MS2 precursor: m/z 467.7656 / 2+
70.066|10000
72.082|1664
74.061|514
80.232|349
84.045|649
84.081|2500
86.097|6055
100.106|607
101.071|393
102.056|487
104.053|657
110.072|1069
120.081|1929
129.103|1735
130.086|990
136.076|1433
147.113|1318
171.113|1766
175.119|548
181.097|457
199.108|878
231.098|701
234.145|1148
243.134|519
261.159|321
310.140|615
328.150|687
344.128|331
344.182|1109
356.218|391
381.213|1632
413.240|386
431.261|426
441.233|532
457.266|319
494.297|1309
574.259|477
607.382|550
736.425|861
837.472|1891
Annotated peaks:
- y1+ +K, 147.113
- y2+ +S, 234.145
- y3+ +F, 381.213
- y4+ +L, 494.297
- y5+ +I, 607.382
- y6+ +E, 736.425
- y7+ +T, 837.472
- b2+ +PT, 199.108
- b3+ +E, 328.150
- b4+ +I, 441.233
- y1-H2O+, 129.103
- y1-NH3+, 130.086
- b2-H2O+, 181.097
- b3-H2O+, 310.140
- a2+, 171.113
- a4+, 413.240
- int TE, 231.098
- int EI, 243.134
- int LF, 261.159
- int TEI, 344.182
- int EIL, 356.218
- int TEIL, 457.266
- immonium P, 70.066
- immonium T, 74.061
- immonium E-H2O, 84.045
- immonium K-NH3, 84.081
- immonium L/I, 86.097
- immonium E, 102.056
- immonium F, 120.081
Candidate: PTEILFSK
Estimated confidence: very strong, 99%
Modifications: none; Formula: C44H71N9O13; Precursor mass error: -0.5 ppm; Bonds covered: 7 of 7; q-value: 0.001; Protein: ABC transporter permease (FUT82_05585, A0A0B7H1P9); Position in protein: 188-195; Precursor neutral mass: 933.517 Da

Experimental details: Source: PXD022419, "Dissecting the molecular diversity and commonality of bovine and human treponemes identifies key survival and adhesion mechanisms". Conditions of this sample: organism: Treponema phagedenis; material: cell pellet. Digestion of the proteins employed trypsin. The spectra were recorded on Q Exactive.